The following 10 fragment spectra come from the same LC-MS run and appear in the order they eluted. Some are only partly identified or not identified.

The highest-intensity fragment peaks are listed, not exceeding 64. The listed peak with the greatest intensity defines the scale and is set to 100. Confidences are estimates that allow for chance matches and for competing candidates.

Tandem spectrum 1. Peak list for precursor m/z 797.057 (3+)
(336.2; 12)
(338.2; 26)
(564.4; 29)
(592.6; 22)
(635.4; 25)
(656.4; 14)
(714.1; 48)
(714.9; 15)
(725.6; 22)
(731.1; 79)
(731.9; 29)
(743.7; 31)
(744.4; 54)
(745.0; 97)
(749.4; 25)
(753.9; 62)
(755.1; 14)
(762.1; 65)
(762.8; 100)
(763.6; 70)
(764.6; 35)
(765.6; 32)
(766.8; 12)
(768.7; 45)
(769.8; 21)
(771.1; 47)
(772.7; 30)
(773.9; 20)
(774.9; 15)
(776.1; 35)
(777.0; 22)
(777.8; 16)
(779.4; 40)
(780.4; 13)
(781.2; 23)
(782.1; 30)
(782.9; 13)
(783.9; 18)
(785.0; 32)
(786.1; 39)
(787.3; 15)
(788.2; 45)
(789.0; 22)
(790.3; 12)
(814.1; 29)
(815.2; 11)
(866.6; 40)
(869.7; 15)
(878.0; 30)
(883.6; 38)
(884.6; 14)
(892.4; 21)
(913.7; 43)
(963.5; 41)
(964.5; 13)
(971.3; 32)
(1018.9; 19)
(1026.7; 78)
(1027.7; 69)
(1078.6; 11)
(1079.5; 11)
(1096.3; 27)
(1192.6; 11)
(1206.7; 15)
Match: VVHLYRN[Deamidated]GKDQDAEQAPEYR
Probability: 95%
Next best: nothing close
Fragment assignments:
336.2,b3
338.2,y2
564.4,y4
592.6,b10(2+)
635.4,y5
656.4,b11(2+)
714.1,b12(2+)
725.6,y12(2+)
731.1,y18(3+)
749.4,b13(2+)
753.9,y13(2+)
768.7,b6
769.8,b6+i
814.1,b14(2+)
878.0,b15(2+)
883.6,b7
884.6,b7+i
892.4,y7
913.7,b16(2+)
963.5,y8
964.5,y8+i
971.3,y16(2+)
1026.7,b18(2+)
1078.6,y9
1096.3,y18(2+)
1206.7,y10

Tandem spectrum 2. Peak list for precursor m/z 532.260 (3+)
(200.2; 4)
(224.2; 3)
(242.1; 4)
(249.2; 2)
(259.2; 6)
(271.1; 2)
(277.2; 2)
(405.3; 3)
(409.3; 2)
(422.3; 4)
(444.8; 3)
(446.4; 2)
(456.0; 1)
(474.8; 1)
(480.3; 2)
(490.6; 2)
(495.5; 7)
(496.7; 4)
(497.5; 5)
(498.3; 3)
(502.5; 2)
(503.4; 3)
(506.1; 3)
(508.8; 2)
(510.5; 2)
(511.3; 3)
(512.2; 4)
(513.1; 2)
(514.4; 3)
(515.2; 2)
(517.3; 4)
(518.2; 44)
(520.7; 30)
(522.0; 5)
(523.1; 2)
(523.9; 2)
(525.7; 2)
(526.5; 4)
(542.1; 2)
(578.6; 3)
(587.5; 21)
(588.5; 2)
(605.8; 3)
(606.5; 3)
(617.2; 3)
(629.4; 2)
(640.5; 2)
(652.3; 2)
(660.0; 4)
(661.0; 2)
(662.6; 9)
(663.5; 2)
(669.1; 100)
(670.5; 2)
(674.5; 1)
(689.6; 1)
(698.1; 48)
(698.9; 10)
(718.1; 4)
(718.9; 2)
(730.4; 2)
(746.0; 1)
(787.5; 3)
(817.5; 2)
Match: [Carbamyl]-SKYLATASTMDHAR
Probability: 80%
Next best: SK[Carbamyl]YLATASTMDHAR (5%)
Fragment assignments (top candidate):
242.1,b2-NH3
259.2,b2
409.3,y7(2+)
422.3,b3
480.3,y4-H2O
495.5,y9(2+)
517.3,b4-H2O
518.2,b4-NH3
587.5,y11(2+)
606.5,b5
629.4,y5
669.1,y12(2+)

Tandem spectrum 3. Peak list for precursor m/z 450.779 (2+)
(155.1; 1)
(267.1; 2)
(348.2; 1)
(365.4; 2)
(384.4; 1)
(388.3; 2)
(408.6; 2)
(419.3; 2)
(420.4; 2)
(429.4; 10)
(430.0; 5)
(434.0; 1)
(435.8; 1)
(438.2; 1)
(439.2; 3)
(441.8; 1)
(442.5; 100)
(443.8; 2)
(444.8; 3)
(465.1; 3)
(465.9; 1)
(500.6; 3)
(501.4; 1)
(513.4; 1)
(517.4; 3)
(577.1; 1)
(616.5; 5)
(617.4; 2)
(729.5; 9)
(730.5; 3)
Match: [Carbamyl]-KLVEQLK
Probability: 85%
Next best: nothing close
Fragment assignments:
388.3,y3
517.4,y4
616.5,y5
617.4,y5+i
729.5,y6
730.5,y6+i

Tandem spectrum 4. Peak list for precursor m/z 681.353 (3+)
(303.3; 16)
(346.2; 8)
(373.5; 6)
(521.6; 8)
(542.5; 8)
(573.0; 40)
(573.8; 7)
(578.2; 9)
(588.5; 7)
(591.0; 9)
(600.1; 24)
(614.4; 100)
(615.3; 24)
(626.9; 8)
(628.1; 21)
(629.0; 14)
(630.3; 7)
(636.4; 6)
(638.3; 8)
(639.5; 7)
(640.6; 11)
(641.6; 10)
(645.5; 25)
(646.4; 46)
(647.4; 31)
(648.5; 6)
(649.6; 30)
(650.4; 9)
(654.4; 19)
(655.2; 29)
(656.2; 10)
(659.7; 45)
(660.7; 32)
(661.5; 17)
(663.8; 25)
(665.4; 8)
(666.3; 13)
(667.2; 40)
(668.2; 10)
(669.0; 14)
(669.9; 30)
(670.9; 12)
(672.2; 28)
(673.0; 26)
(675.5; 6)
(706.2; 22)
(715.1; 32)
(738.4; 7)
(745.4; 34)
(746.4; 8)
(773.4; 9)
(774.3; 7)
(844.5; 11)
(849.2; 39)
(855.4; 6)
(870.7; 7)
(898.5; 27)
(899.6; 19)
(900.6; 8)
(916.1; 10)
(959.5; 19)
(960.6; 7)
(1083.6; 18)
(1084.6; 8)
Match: [Carbamyl]-SNTPIKVDGKDVMPEVNR
Probability: 40%
Next best: nothing close
Fragment assignments:
346.2,b3
373.5,y6(2+)
542.5,b10(2+)
573.0,y10(2+)
591.0,b11-H2O(2+)
600.1,b11(2+) or y16(3+)
614.4,y5
615.3,y5+i
630.3,y11(2+)
638.3,y17(3+)
640.6,b12-H2O(2+)
649.6,b12(2+)
675.5,p-H2O(3+)
715.1,b13(2+)
745.4,y6
746.4,y6+i
844.5,y7
849.2,y15(2+)
898.5,b8
959.5,y8
960.6,y8+i
1083.6,b10
1084.6,b10+i

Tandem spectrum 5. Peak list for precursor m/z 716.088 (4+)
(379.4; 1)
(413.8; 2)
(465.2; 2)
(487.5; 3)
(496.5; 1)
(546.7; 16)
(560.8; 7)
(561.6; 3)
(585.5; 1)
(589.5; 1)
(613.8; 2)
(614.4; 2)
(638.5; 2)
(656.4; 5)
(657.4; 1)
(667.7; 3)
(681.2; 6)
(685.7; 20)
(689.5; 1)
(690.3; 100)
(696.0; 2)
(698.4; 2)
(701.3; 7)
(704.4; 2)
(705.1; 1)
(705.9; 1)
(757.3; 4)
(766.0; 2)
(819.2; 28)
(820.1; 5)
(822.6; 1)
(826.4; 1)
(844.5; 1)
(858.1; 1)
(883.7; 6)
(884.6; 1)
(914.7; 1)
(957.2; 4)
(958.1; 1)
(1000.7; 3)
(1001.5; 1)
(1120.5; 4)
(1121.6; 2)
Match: IC[Carbamidomethyl]DPGLTSFEPEALGNLVEGMDFH[Carbamidomethyl]R
Probability: 20%
Next best: IC[Carbamidomethyl]DPGLTSFEPEALGNLVEGM[Carbamidomethyl]DFHR (10%)
Fragment assignments (top candidate):
614.4,y4-NH3
656.4,b6
657.4,b6+i
757.3,b7
819.2,y6
820.1,y6+i
1120.5,b10
1121.6,b10+i

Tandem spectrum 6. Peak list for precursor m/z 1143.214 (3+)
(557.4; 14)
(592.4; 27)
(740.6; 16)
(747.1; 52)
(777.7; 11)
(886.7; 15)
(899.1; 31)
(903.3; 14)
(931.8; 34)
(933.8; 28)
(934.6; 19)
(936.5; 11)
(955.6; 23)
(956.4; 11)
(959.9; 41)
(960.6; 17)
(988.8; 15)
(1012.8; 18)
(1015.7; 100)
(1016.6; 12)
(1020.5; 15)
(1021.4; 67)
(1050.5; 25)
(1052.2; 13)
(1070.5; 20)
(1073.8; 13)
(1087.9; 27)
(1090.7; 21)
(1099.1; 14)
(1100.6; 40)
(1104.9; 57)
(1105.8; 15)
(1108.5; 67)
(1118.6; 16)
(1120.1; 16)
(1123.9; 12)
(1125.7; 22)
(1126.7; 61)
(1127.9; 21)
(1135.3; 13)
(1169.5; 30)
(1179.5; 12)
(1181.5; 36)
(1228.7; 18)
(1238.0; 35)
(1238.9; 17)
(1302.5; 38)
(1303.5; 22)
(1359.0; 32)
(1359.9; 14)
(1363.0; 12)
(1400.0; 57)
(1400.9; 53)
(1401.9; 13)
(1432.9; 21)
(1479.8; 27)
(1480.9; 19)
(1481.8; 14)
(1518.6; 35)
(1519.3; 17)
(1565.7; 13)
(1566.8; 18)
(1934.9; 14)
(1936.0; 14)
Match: DYLGDFIEHYAQLGPSQ[Deamidated]PPDLAQAQDEPRR
Probability: 50%
Next best: DYLGDFIEHYAQLGPSQPPDLAQ[Deamidated]AQDEPRR (15%); DYLGDFIEHYAQLGPSQPPDLAQAQ[Deamidated]DEPRR (15%)
Fragment assignments (top candidate):
557.4,y4
592.4,y10(2+)
747.1,y13(2+)
903.3,y16(2+)
931.8,y17(2+)
955.6,y25(3+)
988.8,y18(2+)
1070.5,y9
1087.9,y20(2+)
1104.9,y29(3+)
1169.5,y21(2+)
1179.5,b21(2+)
1238.0,y22(2+)
1302.5,y23(2+)
1359.0,y24(2+)
1432.9,y25(2+)
1518.6,y27(2+)
1565.7,b13

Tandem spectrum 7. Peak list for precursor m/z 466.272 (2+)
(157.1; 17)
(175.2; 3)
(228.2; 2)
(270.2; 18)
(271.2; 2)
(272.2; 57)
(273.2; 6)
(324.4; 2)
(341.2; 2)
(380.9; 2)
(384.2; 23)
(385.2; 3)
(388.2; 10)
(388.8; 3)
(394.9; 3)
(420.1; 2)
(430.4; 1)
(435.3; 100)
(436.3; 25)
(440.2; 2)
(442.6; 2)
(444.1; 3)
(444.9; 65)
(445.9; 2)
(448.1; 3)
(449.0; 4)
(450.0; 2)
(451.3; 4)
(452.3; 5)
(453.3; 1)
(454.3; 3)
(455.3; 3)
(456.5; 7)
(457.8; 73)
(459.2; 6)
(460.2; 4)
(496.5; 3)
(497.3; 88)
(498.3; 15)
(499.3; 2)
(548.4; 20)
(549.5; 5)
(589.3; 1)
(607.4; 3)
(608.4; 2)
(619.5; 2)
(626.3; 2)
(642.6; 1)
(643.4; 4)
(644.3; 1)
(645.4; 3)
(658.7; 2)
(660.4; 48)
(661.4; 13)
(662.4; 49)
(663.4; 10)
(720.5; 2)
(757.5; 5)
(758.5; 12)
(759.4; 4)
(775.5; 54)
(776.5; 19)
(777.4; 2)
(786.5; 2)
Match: [Carbamyl]-ILNLYPR
Probability: 90%
Next best: nothing close
Fragment assignments:
157.1,b1
175.2,y1
270.2,b2
272.2,y2
384.2,b3
385.2,b3+i
388.2,y6(2+)
435.3,y3
436.3,y3+i
497.3,b4
498.3,b4+i
548.4,y4
549.5,y4+i
643.4,b5-NH3
644.3,b5-NH3+i
645.4,y5-NH3
660.4,b5
661.4,b5+i
662.4,y5
663.4,y5+i
757.5,b6
758.5,y6-NH3
759.4,y6-NH3+i
775.5,y6
776.5,y6+i

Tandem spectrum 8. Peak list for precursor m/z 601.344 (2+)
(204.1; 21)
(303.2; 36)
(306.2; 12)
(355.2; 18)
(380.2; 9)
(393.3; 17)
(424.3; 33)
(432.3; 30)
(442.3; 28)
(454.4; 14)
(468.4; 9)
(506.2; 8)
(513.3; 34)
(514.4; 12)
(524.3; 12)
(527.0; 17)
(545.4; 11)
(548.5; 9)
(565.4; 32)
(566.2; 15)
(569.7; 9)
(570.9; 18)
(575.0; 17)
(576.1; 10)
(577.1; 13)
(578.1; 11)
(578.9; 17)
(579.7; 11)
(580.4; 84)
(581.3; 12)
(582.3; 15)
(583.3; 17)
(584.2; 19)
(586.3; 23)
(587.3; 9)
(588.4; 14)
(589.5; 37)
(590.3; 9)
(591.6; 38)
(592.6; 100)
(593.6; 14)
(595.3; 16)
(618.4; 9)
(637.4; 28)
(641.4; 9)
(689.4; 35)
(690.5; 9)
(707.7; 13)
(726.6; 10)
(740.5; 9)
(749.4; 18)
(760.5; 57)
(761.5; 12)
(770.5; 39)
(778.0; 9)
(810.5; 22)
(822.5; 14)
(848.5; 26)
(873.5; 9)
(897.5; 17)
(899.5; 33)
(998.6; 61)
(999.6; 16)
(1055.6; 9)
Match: [Carbamyl]-IATLASGLEVGK
Probability: 90%
Next best: nothing close
Fragment assignments:
204.1,y2
303.2,y3
424.3,b4-H2O
432.3,y4
442.3,b4
513.3,b5
514.4,b5+i
545.4,y5
582.3,b6-H2O
592.6,p-H2O(2+)
689.4,y7
690.5,y7+i
760.5,y8
761.5,y8+i
770.5,b8
873.5,y9
899.5,b9
998.6,b10
999.6,b10+i
1055.6,b11

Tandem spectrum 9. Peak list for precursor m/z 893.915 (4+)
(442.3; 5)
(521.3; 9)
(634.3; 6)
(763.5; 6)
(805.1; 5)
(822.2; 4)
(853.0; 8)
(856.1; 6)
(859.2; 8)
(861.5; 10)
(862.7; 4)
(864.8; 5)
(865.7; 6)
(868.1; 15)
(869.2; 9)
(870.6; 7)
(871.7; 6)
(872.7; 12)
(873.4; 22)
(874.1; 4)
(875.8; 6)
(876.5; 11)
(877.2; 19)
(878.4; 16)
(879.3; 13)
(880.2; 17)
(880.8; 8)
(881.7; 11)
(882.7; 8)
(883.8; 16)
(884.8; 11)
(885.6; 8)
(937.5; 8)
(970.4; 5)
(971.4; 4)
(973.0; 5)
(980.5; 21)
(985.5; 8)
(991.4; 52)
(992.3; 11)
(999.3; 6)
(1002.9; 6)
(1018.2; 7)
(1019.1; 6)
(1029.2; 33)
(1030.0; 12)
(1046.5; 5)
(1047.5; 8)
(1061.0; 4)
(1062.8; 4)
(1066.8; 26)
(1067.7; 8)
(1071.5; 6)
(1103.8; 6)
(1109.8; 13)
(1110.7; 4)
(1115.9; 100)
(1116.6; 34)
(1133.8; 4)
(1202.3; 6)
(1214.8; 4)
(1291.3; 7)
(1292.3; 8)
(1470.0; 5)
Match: VQFILGTEDDDEEHLPHDLFTELDEIC[Carbamidomethyl]WR isolated at M+1
Probability: 90%
Next best: nothing close
Fragment assignments:
521.3,y3
634.3,y4
763.5,y5
861.5,b22(3+) or y6-NH3
991.4,y7
992.3,y7+i
1029.2,y25(3+)
1066.8,y26(3+)
1109.8,y27-H2O(3+) or y27-NH3(3+)
1115.9,y27(3+)
1291.3,b22(2+)

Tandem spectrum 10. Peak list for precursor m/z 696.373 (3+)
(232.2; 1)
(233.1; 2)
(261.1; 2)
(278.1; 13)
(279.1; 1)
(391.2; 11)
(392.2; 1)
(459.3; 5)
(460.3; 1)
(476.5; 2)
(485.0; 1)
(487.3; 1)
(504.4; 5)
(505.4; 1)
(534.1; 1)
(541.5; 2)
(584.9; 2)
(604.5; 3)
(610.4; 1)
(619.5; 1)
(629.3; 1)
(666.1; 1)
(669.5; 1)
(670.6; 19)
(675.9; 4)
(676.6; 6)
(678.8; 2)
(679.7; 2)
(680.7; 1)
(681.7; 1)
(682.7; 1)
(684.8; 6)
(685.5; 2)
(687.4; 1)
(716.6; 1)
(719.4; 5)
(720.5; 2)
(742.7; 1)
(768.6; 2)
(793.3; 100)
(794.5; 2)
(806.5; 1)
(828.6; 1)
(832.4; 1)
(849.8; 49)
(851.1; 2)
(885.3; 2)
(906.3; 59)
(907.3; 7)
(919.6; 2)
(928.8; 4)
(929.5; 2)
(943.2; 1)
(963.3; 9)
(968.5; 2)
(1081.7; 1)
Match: [Carbamyl]-AIEKLAVEALSSLDGDLSGR
Probability: 80%
Next best: nothing close
Fragment assignments:
604.5,y6
675.9,b13-H2O(2+)
719.4,y7
720.5,y7+i
793.3,y16-H2O(2+)
885.3,b17(2+)
919.6,y9
928.8,b18(2+)
968.5,b9

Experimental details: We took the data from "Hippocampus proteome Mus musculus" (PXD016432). Sample source (organism): Mus musculus. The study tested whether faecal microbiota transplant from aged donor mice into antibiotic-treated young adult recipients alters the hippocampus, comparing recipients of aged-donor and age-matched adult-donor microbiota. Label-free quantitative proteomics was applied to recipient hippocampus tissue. The enzyme used for digestion was trypsin. Fragment spectra were generated by CID and measured on Orbitrap Fusion ETD. Fragments were measured at unit resolution, so match them within 0.5 m/z.